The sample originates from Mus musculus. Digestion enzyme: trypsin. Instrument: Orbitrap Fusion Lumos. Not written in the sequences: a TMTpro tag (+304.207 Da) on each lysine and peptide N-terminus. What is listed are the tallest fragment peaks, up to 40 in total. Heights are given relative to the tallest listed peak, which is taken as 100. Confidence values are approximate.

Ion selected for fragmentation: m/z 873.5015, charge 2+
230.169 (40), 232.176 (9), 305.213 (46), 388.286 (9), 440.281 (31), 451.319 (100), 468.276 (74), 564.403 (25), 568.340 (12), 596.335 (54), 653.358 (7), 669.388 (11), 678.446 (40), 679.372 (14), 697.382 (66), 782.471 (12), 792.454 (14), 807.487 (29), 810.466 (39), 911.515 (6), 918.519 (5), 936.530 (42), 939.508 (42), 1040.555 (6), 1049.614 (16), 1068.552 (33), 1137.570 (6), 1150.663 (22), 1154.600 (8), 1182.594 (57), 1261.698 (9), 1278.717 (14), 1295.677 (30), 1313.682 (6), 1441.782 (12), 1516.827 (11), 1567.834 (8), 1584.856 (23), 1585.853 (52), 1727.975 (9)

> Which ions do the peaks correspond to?
451.319 is y1 +K, 564.403 is y2 +I, 678.446 is y3 +N, 807.487 is y4 +E, 936.530 is y5 +E, 1049.614 is y6 +I, 1150.663 is y7 +T, 1278.717 is y8 +Q, 468.276 is b1 +Y, 596.335 is b2 +Q, 697.382 is b3 +T, 810.466 is b4 +I, 939.508 is b5 +E, 1068.552 is b6 +E, 1182.594 is b7 +N, 1295.677 is b8 +I, 918.519 is y5-H2O, 1261.698 is y8-NH3, 679.372 is b3-H2O, 792.454 is b4-H2O, 440.281 is a1, 568.340 is a2, 669.388 is a3, 782.471 is a4, 911.515 is a5, 1040.555 is a6, 1154.600 is a7, 305.213 is intact tag

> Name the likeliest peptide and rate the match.
YQTIEENIK, 0.99

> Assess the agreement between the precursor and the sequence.
Against the calculated m/z of 873.5001, the error is +1.6 ppm.

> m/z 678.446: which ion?
m/z 678.446 is due to y3, that is, the last 3 residues (NIK), charge 1+.

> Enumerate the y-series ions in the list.
y1, y2, y3, y4, y5, y6, y7 and y8.